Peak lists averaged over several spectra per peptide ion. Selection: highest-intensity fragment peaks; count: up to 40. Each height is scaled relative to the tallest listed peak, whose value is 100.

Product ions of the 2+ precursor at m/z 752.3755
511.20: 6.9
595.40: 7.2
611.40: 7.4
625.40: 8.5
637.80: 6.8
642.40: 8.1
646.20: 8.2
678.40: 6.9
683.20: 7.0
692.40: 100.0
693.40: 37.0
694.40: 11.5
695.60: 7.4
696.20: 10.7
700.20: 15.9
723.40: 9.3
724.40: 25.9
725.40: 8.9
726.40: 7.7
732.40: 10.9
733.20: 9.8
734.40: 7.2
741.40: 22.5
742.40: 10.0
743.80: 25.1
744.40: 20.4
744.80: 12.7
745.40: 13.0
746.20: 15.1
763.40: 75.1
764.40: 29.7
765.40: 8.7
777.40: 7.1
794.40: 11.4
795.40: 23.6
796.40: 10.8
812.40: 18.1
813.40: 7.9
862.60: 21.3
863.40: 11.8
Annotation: 595.40: y4 | 692.40: y5 | 763.40: y6 | 862.60: y7 | 642.40: b6 | 741.40: b7 | 812.40: b8 | 723.40: b7-H2O | 724.40: b7-NH3 | 794.40: b8-H2O | 795.40: b8-NH3 | 693.40: y5+i | 725.40: b7-NH3+i | 742.40: b7+i | 764.40: y6+i | 796.40: b8-NH3+i | 813.40: b8+i | 863.40: y7+i
Proposed peptide: VLENGEVAPYQER
Est. probability: 0.90
PTMs: none; Molecular formula: C65H102N18O23; Order not fixed by the main ion series: V1-E6, Y10-R13

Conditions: Organism(s): Danio rerio. MS2 fragmentation method: CID. Fragment tolerance: 0.5 m/z.